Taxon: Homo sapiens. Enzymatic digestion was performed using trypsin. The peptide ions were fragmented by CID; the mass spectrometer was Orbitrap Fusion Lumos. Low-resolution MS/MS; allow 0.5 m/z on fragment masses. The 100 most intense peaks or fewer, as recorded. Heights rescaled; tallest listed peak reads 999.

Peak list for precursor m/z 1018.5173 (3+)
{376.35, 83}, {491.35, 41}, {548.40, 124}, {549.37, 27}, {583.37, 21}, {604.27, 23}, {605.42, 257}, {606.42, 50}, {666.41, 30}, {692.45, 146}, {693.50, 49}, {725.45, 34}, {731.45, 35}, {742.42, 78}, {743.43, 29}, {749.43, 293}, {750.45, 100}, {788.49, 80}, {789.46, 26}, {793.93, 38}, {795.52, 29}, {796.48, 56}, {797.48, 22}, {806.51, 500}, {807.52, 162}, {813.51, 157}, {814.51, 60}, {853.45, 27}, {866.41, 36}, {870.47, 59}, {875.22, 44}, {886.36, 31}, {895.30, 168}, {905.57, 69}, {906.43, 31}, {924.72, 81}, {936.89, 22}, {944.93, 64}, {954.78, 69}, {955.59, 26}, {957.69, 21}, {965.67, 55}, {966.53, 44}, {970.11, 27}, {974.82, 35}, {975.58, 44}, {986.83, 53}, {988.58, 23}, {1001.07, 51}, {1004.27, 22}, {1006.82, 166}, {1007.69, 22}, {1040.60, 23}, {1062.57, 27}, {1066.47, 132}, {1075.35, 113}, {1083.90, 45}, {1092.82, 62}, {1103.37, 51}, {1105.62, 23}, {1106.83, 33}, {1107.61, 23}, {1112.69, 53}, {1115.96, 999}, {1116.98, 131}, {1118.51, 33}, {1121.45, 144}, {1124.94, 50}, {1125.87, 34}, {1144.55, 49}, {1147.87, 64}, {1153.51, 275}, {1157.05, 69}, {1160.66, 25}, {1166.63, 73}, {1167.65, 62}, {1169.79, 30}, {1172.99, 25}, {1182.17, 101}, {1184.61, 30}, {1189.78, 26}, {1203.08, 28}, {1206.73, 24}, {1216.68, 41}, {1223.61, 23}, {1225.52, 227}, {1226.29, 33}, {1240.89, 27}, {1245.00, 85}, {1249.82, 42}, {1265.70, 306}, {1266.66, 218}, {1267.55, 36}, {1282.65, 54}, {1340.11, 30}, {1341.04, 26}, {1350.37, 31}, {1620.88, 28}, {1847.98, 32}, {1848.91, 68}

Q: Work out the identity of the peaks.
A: b23-H2O^2 (1115.96) | y7 (806.51) | b13 (1265.70) | y6 (749.43) | b24^2 (1153.51) | y4 (605.42) | b26^2 (1225.52) | b13 isotope (1266.66) | y17^2 (895.30) | y7 isotope (807.52) | b8 (813.51) | y5 (692.45) | y22^2 (1121.45) | y3 (548.40) | b22^2 (1075.35) | y6 isotope (750.45) | y1 (376.35) | b19^2 (924.72) | y7-H2O (788.49) | b7 (742.42) | b12 (1166.63) | y8 (905.57) | y21^2 (1092.82) | b12 isotope (1167.65) | b8 isotope (814.51) | b9 (870.47) | b8-NH3 (796.48) | y4 isotope (606.42) | y5 isotope (693.50) | y24^2 (1249.82) | y2 (491.35) | y6-H2O (731.45) | b19 (1847.98) | y8 isotope (906.43) | b7 isotope (743.43) | b8-H2O (795.52) | b16 (1620.88) | y3 isotope (549.37) | b9-NH3 (853.45) | y11 (1206.73) | y9-H2O (988.58) | y10 (1105.62) | b8-NH3 isotope (797.48)

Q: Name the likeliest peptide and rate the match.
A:
1. NGVVDAWAGPAQVPEEGAVTVTVGGSGGDK[TMT6plex] - 99%

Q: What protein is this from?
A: Leukosialin (SPN, P16150), residues 297 to 326.

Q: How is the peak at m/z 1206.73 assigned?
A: That peak, m/z 1206.73, is y11: the last 11 residues (TVTVGGSGGDK), charge 1+.

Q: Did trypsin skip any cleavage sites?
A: It has none.